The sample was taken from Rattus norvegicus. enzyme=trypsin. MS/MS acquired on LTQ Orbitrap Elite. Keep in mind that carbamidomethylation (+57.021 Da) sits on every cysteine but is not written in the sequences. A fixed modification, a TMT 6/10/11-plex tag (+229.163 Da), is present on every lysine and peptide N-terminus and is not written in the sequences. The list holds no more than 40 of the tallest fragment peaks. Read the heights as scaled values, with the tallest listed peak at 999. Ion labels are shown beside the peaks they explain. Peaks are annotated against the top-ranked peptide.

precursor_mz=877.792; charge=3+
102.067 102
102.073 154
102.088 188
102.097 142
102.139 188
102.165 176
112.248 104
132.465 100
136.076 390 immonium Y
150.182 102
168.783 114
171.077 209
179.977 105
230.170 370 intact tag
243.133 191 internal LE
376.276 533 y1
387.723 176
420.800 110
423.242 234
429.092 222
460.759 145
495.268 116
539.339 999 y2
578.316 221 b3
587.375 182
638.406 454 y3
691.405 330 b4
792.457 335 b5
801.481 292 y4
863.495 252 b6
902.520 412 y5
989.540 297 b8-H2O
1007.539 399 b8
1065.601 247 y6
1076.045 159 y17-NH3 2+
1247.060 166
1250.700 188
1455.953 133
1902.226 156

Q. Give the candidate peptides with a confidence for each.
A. SFNLTAGSLESTEYTYVYK
Confidence in the match: 99%
Could also be: none

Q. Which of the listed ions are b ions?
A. b3, b4, b5, b6 and b8.